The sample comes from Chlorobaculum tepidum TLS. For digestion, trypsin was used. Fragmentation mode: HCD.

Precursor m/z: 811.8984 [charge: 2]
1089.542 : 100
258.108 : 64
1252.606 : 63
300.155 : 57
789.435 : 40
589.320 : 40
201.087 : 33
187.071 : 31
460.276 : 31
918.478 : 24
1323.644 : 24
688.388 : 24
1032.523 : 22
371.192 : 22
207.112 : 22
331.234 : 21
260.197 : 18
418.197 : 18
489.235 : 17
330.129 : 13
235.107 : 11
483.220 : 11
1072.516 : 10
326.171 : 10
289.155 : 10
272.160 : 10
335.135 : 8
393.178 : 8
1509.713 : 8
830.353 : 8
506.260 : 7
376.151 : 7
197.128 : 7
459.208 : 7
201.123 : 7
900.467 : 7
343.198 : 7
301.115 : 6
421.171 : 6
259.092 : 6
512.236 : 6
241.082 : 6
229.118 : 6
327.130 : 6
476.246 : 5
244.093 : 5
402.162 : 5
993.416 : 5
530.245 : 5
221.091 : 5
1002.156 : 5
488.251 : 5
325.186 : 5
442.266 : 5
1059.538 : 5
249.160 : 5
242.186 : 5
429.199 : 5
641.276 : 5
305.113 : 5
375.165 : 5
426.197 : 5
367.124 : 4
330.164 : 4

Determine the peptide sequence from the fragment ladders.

Neutral mass 1621.782 Da (precursor m/z 811.8984, 2+).

y series from the C-terminal end, starting value H2O + H+ (19.018):
y2 260.197: +241.179 = a mass that would fit K + L/I
y3 331.234: +71.037 = A
y4 460.276: +129.042 = E
y5 589.320: +129.044 = E
y6 688.388: +99.068 = V
y7 789.435: +101.047 = T
y8 918.478: +129.043 = E
y9 1032.523: +114.045 = N
y10 1089.542: +57.019 = G
y11 1252.606: +163.064 = Y
y12 1323.644: +71.038 = A
y(n) 1509.713: +186.069 = a mass that would fit W, or A + D, or E + G
Last y ion to whole peptide (MH+): 113.08 = L/I

b ladder from the N-terminus, baseline proton = 1.007:
b(n) 300.155: +299.148 = a mass that would fit L/I + W
b(n) 371.192: +71.037 = A

Partial sequence: L[186.069 Da]AYGNETVEEA[241.179 Da]. I and L are not distinguished.

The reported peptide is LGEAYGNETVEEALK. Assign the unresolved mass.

186.069: GE, 186.064 by calculation
241.179: LK, 241.179 by calculation
The peptide's calculated mass is 1621.784 Da.

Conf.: 99%
What each peak is: 187.071 -> int GE, 201.087 -> int EA, 201.123 -> int TV, 207.112 -> int AY-CO, 221.091 -> int YG, 229.118 -> int VE, 235.107 -> int AY, 241.082 -> int EE-H2O, 242.186 -> y2-H2O, 244.093 -> int NE, 258.108 -> int GEA, 259.092 -> int EE, 260.197 -> y2, 272.160 -> a3, 300.155 -> b3, 301.115 -> int GNE, 330.129 -> int EEA, 330.164 -> int ETV, 331.234 -> y3, 335.135 -> int YGN, 343.198 -> a4, 371.192 -> b4, 402.162 -> int GNET, 421.171 -> int GEAY, 429.199 -> int VEEA, 442.266 -> y4-H2O, 459.208 -> int ETVE, 460.276 -> y4, 589.320 -> y5, 688.388 -> y6, 789.435 -> y7, 900.467 -> y8-H2O, 918.478 -> y8, 1032.523 -> y9, 1072.516 -> y10-NH3, 1089.542 -> y10, 1252.606 -> y11, 1323.644 -> y12, 1509.713 -> y14